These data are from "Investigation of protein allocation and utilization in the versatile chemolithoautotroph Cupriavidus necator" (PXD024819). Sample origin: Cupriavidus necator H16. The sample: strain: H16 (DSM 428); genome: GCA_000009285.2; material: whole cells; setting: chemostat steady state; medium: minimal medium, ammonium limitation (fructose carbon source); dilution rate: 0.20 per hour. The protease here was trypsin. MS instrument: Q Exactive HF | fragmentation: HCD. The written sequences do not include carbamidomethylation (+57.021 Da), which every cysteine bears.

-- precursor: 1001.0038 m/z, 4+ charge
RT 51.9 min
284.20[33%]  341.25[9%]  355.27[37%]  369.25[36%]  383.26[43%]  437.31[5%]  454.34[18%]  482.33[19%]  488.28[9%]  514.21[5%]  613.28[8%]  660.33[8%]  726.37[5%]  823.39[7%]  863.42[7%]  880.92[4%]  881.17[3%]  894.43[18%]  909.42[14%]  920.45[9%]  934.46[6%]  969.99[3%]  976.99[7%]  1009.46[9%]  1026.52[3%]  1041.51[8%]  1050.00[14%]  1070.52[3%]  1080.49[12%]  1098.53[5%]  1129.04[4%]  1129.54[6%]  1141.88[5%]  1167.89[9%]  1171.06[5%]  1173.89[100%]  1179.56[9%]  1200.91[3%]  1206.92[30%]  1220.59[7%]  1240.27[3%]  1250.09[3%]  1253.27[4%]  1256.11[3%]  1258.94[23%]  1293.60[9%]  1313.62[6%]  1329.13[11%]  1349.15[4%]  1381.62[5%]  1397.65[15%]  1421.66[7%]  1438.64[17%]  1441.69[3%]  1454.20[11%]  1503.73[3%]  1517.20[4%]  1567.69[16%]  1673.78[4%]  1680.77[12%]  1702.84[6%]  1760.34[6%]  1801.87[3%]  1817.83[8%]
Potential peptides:
1. LIGVVPESEAVLHASNQGTPAIHLEGSDVADAYGDVVDR: very strong, 99%
Mods: none | Elemental formula: C173H274N48O61 | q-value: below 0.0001 | From protein: Septum site-determining protein MinD (minD, Q0KFI4)
Peak identities:
1173.89 → y_34 3+
383.26 → b_4
355.27 → a_4
369.25 → int. IGVV
284.20 → b_3
1206.92 → y_35 3+
1258.94 → y_37 3+
482.33 → b_5
894.43 → y_8
454.34 → a_5
1438.64 → y_14
1567.69 → y_15
1397.65 → y_27 2+
909.42 → y_17 2+
1050.00 → y_20 2+
1680.77 → y_16
1080.49 → y_10
1329.13 → y_26 2+
1454.20 → y_28 2+
1179.56 → y_11
1293.60 → y_25 2+
488.28 → y_4
1009.46 → y_9
613.28 → int. PESEAV
660.33 → y_6
1817.83 → y_17
823.39 → y_7
1760.34 → y_34 2+
1129.54 → y_22 2+ M+1
1381.62 → y_13
1098.53 → y_32 3+
514.21 → int. PESEA
1129.04 → y_22 2+
1503.73 → y_29 2+
1250.09 → y_24 2+